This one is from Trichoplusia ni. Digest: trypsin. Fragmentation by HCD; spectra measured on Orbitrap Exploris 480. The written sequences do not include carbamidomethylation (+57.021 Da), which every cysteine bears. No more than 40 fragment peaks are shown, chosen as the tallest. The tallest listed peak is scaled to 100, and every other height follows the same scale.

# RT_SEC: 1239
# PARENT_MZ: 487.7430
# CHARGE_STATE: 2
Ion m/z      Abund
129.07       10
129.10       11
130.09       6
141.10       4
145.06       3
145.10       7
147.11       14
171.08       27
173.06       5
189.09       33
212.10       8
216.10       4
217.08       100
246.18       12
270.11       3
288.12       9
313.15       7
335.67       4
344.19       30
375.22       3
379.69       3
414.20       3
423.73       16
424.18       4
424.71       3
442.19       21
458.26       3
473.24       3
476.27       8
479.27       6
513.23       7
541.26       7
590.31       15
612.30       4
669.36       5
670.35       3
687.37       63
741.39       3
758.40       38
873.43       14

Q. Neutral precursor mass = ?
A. Evaluating 2 × (m/z − 1.00728) gives 973.471 Da.

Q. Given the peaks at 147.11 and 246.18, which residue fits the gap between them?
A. The peaks are 99.07 apart, matching valine (V) with residue mass 99.07.

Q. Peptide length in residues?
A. The peptide has 9 residues.

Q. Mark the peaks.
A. y(1) +K = 147.11; y(2) +V = 246.18; y(3) +E = 375.22; y(4) +T = 476.27; y(5) +N = 590.31; y(6) +P = 687.37; y(6)++ = 344.19; y(7) +A = 758.40; y(8) +D = 873.43; b(2) +TD = 217.08; b(3) +A = 288.12; y(1)-H2O = 129.10; y(1)-NH3 = 130.09; y(4)-H2O = 458.26; y(6)-H2O = 669.36; y(6)-NH3 = 670.35; y(6)-NH3++ = 335.67; b(3)-H2O = 270.11; a(2) = 189.09; int. PN = 212.10; int. NT = 216.10; int. PNT = 313.15; int. PNTE = 442.19; int. PNTEV = 541.26

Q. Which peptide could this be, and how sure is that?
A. TDAPNTEVK [99%]

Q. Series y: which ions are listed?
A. y1, y2, y3, y4, y5, y6, y7 and y8.

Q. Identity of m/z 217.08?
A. The peak at m/z 217.08 is the ion b(2), which here means the first 2 residues (TD), charge 1+.

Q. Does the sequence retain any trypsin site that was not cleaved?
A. Zero missed sites.

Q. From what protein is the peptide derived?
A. E3 SUMO-protein ligase RanBP2-like (LOC113492734, A0A7E5VD10), residues 2379 to 2387.